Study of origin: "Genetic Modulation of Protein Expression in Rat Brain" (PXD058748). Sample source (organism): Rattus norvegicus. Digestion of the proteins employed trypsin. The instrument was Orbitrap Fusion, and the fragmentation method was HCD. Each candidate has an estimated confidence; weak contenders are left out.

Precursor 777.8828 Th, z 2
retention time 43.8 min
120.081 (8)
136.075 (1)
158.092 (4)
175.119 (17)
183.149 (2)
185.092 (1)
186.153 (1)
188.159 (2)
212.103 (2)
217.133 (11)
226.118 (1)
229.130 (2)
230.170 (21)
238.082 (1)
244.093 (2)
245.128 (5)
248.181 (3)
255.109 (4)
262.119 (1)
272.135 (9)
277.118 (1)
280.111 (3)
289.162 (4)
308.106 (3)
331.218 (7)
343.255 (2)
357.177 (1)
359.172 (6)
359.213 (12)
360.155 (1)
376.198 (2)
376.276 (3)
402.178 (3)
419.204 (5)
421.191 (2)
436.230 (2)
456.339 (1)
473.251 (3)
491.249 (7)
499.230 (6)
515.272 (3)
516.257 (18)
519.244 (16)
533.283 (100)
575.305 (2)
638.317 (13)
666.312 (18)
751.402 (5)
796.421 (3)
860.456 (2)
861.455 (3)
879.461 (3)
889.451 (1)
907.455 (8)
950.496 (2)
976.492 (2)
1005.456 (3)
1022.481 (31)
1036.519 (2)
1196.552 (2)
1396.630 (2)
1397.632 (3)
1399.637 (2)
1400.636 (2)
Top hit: (+229.16)-EC(+57.02)FLQDPFNR, 0.99
PTMs: a TMT 6/10/11-plex tag on the N-terminus and carbamidomethylation on C2
Monoisotopic mass: 1553.7500 Da
Explained intensity: 84%
Cleavages seen: 8 of 9
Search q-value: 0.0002
From protein: Mitochondrial intermediate peptidase (Mipep, Q01992)
Residues: 645-654
Fragment assignments:
| m/z | ion |
|---|---|
| 120.081 | F immonium |
| 158.092 | y1-NH3 |
| 175.119 | y1 |
| 217.133 | int PF-CO |
| 230.170 | tag ion |
| 244.093 | int QD |
| 245.128 | int PF |
| 262.119 | int FN |
| 272.135 | y2-NH3 |
| 280.111 | int C(+57.02)F-CO |
| 289.162 | y2 |
| 308.106 | int C(+57.02)F |
| 331.218 | a1 |
| 357.177 | int LQD |
| 359.172 | int PFN |
| 359.213 | b1 |
| 360.155 | int DPF |
| 419.204 | y3-NH3 |
| 421.191 | int C(+57.02)FL |
| 436.230 | y3 |
| 491.249 | a2 |
| 515.272 | y4-H2O |
| 516.257 | y4-NH3 |
| 519.244 | b2 |
| 533.283 | y4 |
| 638.317 | a3 |
| 666.312 | b3 |
| 879.461 | a5 |
| 889.451 | y7 |
| 907.455 | b5 |
| 1005.456 | b6-NH3 |
| 1022.481 | b6 |
| 1036.519 | y8 |
| 1196.552 | y9 |